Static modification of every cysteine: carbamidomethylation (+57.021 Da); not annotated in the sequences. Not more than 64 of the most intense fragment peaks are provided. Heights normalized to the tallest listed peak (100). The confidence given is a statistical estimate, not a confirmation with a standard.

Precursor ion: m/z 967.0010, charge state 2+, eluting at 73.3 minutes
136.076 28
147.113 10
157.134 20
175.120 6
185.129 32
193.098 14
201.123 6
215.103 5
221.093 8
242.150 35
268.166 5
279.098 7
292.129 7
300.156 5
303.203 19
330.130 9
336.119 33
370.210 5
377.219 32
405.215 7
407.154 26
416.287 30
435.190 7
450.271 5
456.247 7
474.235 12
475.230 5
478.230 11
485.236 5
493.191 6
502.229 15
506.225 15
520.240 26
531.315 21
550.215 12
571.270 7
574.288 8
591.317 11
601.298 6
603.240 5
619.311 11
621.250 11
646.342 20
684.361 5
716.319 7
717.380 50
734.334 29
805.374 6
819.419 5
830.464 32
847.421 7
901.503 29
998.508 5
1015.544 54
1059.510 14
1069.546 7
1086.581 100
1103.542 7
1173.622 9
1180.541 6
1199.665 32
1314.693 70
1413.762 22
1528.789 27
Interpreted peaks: [(136.076, "Y immonium"), (147.113, "y1"), (157.134, "a2"), (185.129, "b2"), (193.098, "internal-GY-28"), (215.103, "internal-DV"), (221.093, "internal-GY"), (242.150, "b3"), (279.098, "internal-YD"), (292.129, "internal-AGY"), (300.156, "internal-DIA"), (303.203, "y3"), (330.130, "internal-DVD"), (336.119, "internal-GYD"), (370.210, "internal-IANA"), (377.219, "a4"), (405.215, "b4"), (407.154, "internal-AGYD"), (416.287, "y4"), (435.190, "internal-GYDV"), (493.191, "internal-YDVD"), (502.229, "b5-18"), (520.240, "b5"), (531.315, "y5"), (591.317, "a6"), (601.298, "b6-18"), (619.311, "b6"), (646.342, "y6"), (717.380, "y7"), (734.334, "b7"), (819.419, "a8"), (830.464, "y8"), (847.421, "b8"), (901.503, "y9"), (998.508, "y10-17"), (1015.544, "y10"), (1069.546, "y11-17"), (1086.581, "y11"), (1103.542, "b11"), (1199.665, "y12"), (1314.693, "y13"), (1413.762, "y14"), (1528.789, "y15")]
Putative peptide: LAGYDVDIANAIAN[+0.9840]DLGVK (firm, 99%)
Molecular formula: C85H137N21O30 | Theoretical neutral mass: 1931.9840 Da | Precursor error: +1.8 ppm | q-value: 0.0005 | From protein: Transporter substrate-binding domain-containing protein (GPY51_18500, A0A6L9JT05) | Species: Photorhabdus laumondii | Precursor neutral mass: 1931.987 Da

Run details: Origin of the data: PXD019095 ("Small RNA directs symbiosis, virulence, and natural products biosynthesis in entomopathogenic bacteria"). The sample was obtained from Photorhabdus laumondii. The digestion used trypsin. Instrument used: Q Exactive.